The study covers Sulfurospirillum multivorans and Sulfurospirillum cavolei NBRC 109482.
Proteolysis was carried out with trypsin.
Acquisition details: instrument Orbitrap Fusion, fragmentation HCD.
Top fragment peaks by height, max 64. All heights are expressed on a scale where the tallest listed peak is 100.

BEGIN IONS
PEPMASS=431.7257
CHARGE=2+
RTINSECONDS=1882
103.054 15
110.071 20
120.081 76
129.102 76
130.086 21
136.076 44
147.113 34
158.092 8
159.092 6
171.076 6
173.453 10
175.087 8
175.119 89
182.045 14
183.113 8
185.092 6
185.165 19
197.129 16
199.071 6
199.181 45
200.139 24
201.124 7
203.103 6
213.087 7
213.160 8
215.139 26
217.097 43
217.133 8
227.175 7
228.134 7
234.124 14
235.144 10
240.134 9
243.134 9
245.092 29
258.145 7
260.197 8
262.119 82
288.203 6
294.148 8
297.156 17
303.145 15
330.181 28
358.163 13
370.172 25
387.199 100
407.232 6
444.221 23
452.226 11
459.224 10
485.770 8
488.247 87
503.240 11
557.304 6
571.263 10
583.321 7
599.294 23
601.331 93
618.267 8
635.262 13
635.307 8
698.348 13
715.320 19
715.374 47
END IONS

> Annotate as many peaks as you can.
* 175.119 = y1
* 387.199 = y3
* 488.247 = y4
* 601.331 = y5
* 715.374 = y6
* 262.119 = b2
* 158.092 = y1-NH3
* 370.172 = y3-NH3
* 583.321 = y5-H2O
* 698.348 = y6-NH3
* 245.092 = b2-NH3
* 459.224 = b4-NH3
* 234.124 = a2
* 185.092 = internal-PD-CO
* 197.129 = internal-IT-H2O
* 200.139 = internal-NI-CO
* 213.087 = internal-PD
* 215.139 = internal-IT
* 228.134 = internal-NI
* 120.081 = Imm-F

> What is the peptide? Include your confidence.
FNITPDR [99%]

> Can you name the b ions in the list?
b2.

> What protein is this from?
FeS oxidoreductase (SMUL_2100, A0AA86AM59, Sulfurospirillum multivorans), residues 320 to 326.

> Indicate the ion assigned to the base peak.
m/z 387.199, ion y3, the last 3 residues (PDR), charge 1+.

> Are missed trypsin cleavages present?
Missed sites: 0.